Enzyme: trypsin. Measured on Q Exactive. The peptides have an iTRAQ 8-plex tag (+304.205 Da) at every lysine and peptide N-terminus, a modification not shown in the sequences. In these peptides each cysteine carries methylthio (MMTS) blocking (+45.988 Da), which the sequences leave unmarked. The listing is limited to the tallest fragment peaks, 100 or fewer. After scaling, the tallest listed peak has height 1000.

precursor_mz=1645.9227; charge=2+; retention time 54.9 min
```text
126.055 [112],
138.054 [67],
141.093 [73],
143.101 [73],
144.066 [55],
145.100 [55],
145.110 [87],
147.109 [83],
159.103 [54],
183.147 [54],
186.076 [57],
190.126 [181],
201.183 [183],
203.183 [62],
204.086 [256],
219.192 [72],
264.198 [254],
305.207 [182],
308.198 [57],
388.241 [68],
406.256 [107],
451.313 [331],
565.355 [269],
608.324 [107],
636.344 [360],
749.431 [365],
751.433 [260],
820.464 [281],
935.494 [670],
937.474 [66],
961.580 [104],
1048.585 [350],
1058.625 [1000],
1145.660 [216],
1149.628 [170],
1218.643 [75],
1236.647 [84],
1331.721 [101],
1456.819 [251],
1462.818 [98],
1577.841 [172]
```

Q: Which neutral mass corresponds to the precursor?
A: 3289.831 Da. Working: subtract the proton mass 1.00728 from the m/z, then multiply by 2.

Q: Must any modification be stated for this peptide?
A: None.

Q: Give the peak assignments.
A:
451.313: y1
565.355: y2
751.433: y3
961.580: y5
1058.625: y6
1145.660: y7
1456.819: y10
406.256: b1
636.344: b3
749.431: b4
820.464: b5
935.494: b6
1048.585: b7
1149.628: b8
1236.647: b9
1462.818: b11
1577.841: b12
1218.643: b9-18
1331.721: b10-18

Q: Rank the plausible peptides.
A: TTELADLTSLIDGSLPTISPPLWNK, very high, 99%

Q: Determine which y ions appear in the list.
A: y1, y2, y3, y5, y6, y7 and y10.

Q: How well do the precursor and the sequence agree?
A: Referenced to the computed m/z of 1645.9208, the error is +1.1 ppm.

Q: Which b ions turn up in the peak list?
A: b1, b3, b4, b5, b6, b7, b8, b9, b11 and b12.

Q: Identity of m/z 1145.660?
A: That peak, m/z 1145.660, is y7: the last 7 residues (SPPLWNK), charge 1+.